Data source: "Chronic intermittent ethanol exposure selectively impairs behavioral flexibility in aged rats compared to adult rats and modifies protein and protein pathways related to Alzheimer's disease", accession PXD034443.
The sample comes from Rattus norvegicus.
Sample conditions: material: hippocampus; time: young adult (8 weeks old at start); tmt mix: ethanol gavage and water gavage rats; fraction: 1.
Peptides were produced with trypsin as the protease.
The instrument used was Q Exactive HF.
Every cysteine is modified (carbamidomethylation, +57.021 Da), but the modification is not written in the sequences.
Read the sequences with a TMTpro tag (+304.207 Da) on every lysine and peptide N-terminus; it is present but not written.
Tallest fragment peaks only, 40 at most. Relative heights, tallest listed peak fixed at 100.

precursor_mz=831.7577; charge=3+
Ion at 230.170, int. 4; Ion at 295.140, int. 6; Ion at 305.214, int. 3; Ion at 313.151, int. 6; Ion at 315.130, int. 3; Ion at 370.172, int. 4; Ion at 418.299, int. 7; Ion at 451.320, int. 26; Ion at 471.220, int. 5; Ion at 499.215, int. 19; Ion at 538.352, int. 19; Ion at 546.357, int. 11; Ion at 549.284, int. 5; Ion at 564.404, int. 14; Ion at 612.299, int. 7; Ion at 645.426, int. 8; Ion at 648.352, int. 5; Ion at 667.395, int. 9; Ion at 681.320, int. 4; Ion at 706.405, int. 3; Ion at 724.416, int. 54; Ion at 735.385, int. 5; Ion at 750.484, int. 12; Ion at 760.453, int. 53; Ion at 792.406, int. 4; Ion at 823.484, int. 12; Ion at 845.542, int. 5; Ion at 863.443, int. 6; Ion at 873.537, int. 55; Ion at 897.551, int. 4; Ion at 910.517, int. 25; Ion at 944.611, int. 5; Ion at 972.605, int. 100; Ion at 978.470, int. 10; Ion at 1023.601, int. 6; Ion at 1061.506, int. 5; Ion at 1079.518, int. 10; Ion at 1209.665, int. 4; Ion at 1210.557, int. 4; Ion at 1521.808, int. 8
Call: EDVSGADTMTGNNFWLK
Estimated confidence: secure
Mods: only the fixed ones
Molecular formula: C97[13C]14H171N23[15N]4O35S
Theoretical neutral mass: 2492.2503 Da
Mass error: +0.4 ppm
Share of listed intensity explained: 20%
Cleavages seen: 12 of 16
Order taken from the database: E1-D2, T10-N13
Fragment assignments:
451.32: y1
564.40: y2
750.48: y3
897.55: y4
549.28: b2
648.35: b3
735.39: b4
792.41: b5
863.44: b6
978.47: b7
1079.52: b8
1210.56: b9
1061.51: b8-H2O
305.21: cleaved tag